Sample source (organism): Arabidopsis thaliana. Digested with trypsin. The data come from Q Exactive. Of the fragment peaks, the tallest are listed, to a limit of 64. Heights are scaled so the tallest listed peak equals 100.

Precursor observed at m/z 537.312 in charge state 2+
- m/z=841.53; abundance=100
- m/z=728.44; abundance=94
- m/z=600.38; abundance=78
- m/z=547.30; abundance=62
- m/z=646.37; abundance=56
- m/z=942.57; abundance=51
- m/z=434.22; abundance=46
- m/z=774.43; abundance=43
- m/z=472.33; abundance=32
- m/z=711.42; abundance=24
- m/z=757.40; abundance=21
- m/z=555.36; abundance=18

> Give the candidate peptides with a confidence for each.
MTLQQILAR
Reliability: firm, 99%

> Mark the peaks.
472.33 y4+, 600.38 y5+, 728.44 y6+, 841.53 y7+, 942.57 y8+, 711.42 y6-NH3+